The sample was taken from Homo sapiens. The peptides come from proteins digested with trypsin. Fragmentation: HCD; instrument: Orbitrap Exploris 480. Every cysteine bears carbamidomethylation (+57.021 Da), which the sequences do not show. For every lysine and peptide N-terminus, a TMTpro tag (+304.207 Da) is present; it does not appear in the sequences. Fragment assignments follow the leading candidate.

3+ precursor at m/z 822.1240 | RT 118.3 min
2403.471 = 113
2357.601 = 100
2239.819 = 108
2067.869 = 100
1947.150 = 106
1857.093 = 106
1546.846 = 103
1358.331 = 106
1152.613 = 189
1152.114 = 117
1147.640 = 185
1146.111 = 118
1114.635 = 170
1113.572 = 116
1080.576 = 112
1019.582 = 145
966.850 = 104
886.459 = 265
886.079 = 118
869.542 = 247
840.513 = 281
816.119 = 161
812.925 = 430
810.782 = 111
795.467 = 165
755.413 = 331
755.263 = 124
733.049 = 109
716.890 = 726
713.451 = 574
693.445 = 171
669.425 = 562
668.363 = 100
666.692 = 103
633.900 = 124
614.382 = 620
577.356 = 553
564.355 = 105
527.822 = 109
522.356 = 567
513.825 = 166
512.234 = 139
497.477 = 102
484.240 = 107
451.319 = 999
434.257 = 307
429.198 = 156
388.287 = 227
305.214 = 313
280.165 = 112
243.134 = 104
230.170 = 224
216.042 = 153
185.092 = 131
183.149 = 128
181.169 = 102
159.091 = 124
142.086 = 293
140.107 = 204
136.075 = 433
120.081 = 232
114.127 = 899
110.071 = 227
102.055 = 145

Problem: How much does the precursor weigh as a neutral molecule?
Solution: 2463.350 Da, obtained as 3 × (m/z − 1.00728).

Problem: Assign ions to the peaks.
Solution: y1 = 451.319, y3 = 693.445, y4 = 840.513, b1 = 434.257, b4 2+ = 527.822, b5 2+ = 577.356, b6 2+ = 633.900, b7 2+ = 755.413, b8 2+ = 812.925, b9 2+ = 886.459, precursor-H2O 3+ = 816.119, E immonium = 102.055, F immonium = 120.081, Y immonium = 136.075, Y(ph) immonium = 216.042, tag ion = 305.214

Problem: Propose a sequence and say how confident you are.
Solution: ETSKVIY[Phospho]DFIEK - 99%